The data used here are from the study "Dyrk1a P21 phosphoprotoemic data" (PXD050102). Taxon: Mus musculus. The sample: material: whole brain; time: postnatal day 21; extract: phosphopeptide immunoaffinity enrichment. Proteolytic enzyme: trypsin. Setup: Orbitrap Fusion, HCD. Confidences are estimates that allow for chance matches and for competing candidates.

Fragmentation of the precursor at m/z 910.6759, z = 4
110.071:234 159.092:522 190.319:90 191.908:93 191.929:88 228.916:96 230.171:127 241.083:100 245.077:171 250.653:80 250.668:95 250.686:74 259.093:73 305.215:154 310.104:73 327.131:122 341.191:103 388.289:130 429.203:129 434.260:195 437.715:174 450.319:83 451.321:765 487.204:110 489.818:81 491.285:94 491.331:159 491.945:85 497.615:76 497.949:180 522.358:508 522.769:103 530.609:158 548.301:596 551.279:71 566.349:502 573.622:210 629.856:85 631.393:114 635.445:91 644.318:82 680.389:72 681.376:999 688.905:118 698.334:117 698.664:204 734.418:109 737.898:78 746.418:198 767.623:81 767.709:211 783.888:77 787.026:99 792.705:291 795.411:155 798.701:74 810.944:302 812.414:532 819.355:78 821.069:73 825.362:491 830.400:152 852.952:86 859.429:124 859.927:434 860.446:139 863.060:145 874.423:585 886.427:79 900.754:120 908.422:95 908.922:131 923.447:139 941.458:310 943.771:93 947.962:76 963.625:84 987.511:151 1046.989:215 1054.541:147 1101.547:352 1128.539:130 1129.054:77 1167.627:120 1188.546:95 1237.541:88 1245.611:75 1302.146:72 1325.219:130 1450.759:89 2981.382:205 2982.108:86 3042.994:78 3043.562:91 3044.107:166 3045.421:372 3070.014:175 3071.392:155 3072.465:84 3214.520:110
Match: [+304.2071]-ENPNDLGGWAAHGDRES[+79.9663]PADLLEMNDK[+304.2071]
Match probability: 0.99
PTMs: a TMTpro tag on the N-terminus, phosphorylation on S17 and a TMTpro tag on K27 | Formula: C139[13C]14H238N39[15N]4O55PS | Error: -5.8 ppm | Matched intensity: 34% | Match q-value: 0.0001 | Protein's organism: Mus musculus | Precursor neutral mass: 3638.674 Da | Order taken from the database: P3-D5, W9-H12, G13-R15, E16-A19
Fragment ions: 110.07 (imm. H); 159.09 (imm. W); 305.22 (tag ion); 327.13 (internal PND); 434.26 (b1); 451.32 (y1); 548.30 (b2); 566.35 (y2); 680.39 (y3); 783.89 (b12(2+)); 787.03 (b19(3+)); 825.36 (b20(3+)); 863.06 (b21(3+)); 874.42 (b5); 900.75 (b22(3+)); 923.45 (y5-NH3); 943.77 (b23(3+)); 947.96 (b15(2+)); 987.51 (b6); 1046.99 (b17-H3PO4(2+)); 1101.55 (b8); 1188.55 (b20-H3PO4(2+)); 1237.54 (b20(2+))